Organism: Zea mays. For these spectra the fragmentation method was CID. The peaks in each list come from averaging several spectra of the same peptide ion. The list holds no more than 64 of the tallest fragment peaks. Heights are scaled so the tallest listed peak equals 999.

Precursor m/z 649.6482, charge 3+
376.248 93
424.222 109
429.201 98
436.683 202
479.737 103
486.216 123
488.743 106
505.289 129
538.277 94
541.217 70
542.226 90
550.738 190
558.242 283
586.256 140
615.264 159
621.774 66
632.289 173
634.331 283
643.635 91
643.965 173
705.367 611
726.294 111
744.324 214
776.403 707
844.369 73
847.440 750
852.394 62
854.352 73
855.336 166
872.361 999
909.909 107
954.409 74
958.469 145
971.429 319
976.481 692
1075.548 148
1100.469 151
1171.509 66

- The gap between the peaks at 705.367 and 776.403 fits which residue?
  That is a gap of 71.036, so it matches alanine (A) (residue mass 71.037).

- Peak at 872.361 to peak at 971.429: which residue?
  The gap equals 99.068 and corresponds to valine (V), which has a residue mass of 99.068.

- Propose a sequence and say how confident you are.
  KDNAEGQEVEAAAEETKK
Reliability: 99%

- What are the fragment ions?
  b8 at 872.361 | y8 at 847.440 | y7 at 776.403 | y9 at 976.481 | y6 at 705.367 | b9 at 971.429 | b5 at 558.242 | y5 at 634.331 | b8^2 at 436.683 | b10^2 at 550.738 | p-17^3 at 643.965 | b8-17 at 855.336 | b6 at 615.264 | b10 at 1100.469 | y10 at 1075.548 | y9-18 at 958.469 | b11^2 at 586.256 | y4 at 505.289 | b9^2 at 486.216 | b7-17 at 726.294 | y8^2 at 424.222 | y17^2 at 909.909 | y9^2 at 488.743 | y9-18^2 at 479.737 | b4 at 429.201 | y10^2 at 538.277 | y3 at 376.248 | p-18^3 at 643.635 | b10-17^2 at 542.226 | b9-17 at 954.409 | b8-18 at 854.352 | a8 at 844.369 | b5-17 at 541.217 | b12^2 at 621.774 | b11 at 1171.509 | y16^2 at 852.394

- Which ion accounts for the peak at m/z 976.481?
  What appears at m/z 976.481 is y9, namely the last 9 residues (EAAAEETKK), charge 1+.